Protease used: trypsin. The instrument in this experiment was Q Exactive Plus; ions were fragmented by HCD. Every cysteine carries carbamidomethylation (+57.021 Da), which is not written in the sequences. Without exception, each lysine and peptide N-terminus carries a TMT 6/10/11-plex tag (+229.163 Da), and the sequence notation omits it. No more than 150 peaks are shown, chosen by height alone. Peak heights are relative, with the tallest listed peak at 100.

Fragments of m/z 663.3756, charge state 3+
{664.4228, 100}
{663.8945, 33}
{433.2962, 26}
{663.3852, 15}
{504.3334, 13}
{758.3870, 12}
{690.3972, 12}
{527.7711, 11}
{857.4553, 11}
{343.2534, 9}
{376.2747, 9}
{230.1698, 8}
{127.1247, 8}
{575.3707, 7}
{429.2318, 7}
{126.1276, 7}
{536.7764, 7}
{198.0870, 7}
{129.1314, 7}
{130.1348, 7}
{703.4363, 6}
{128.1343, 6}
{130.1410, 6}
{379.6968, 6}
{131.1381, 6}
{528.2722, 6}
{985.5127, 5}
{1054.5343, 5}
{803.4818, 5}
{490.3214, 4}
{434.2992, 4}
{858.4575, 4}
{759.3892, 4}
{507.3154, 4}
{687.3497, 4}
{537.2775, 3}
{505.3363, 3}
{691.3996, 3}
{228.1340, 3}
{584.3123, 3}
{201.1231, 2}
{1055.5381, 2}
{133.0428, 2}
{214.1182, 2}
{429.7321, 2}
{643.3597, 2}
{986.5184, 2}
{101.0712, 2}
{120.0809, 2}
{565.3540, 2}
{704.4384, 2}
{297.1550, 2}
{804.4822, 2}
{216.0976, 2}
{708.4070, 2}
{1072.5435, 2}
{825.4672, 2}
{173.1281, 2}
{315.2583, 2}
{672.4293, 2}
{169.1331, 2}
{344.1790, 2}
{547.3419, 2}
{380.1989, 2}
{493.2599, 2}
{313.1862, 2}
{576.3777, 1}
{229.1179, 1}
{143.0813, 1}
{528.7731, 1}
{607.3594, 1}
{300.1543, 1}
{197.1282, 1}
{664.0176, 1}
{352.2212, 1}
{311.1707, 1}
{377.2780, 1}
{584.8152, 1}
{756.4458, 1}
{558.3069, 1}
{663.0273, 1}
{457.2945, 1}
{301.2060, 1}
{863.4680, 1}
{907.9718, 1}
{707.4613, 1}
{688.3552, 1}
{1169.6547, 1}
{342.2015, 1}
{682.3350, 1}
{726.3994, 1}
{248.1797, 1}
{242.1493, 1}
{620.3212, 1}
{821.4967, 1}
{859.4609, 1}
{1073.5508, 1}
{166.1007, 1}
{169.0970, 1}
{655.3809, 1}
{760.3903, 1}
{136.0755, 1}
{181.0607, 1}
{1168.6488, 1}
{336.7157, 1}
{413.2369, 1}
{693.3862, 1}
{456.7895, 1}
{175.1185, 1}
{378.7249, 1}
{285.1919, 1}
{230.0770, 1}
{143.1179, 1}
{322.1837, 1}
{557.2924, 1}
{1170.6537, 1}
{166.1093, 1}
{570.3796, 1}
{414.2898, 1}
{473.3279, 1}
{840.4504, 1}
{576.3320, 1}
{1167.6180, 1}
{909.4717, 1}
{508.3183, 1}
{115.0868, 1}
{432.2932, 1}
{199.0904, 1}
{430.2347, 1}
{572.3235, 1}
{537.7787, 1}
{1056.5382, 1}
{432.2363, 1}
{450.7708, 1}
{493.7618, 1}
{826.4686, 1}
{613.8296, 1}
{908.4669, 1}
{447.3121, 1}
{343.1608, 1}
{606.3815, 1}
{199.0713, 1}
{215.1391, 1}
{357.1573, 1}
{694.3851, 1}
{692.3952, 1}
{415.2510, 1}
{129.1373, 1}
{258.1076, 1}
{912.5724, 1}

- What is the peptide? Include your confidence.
  AQEEAVQSLLDAAGK
ID confidence: very strong, 99%

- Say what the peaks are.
  - y2, 433.2962
- y3, 504.3334
- b5, 758.3870
- y5, 690.3972
- b6, 857.4553
- y1, 376.2747
- intact tag, 230.1698
- reporter ion, 127.1247
- y4, 575.3707
- int. SLLD, 429.2318
- reporter ion, 126.1276
- int. QS-H2O, 198.0870
- reporter ion, 129.1314
- reporter ion, 130.1348
- reporter ion, 128.1343
- reporter ion, 130.1410
- reporter ion, 131.1381
- b7, 985.5127
- b8-H2O, 1054.5343
- y6, 803.4818
- y2 isotope, 434.2992
- b6 isotope, 858.4575
- b5 isotope, 759.3892
- b4, 687.3497
- y3 isotope, 505.3363
- y5 isotope, 691.3996
- int. VQ, 228.1340
- int. SL, 201.1231
- b8-H2O isotope, 1055.5381
- b7 isotope, 986.5184
- imm(Q), 101.0712
- y6 isotope, 804.4822
- int. QS, 216.0976
- b8, 1072.5435
- int. SL-CO, 173.1281
- y4 isotope, 576.3777
- int. LD, 229.1179
- int. AA, 143.0813
- int. EAV, 300.1543
- y1 isotope, 377.2780
- b3, 558.3069
- b1, 301.2060
- b4 isotope, 688.3552
- int. LLD, 342.2015
- b6 2nd isotope, 859.4609
- b8 isotope, 1073.5508
- b5 2nd isotope, 760.3903
- int. LLDA, 413.2369
- b9-H2O, 1167.6180
- int. AA-CO, 115.0868
- int. QS-H2O isotope, 199.0904
- int. SLLD isotope, 430.2347
- b8-H2O 2nd isotope, 1056.5382
- reporter ion, 129.1373
- int. QE, 258.1076

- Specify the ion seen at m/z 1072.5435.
  m/z 1072.5435 is assigned as b8, that is, the first 8 residues (AQEEAVQS), charge 1+.

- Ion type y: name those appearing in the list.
  y1, y2, y3, y4, y5 and y6.

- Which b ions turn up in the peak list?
  b1, b3, b4, b5, b6, b7 and b8.

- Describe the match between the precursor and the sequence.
  +2.9 ppm, based on a calculated m/z of 663.3737.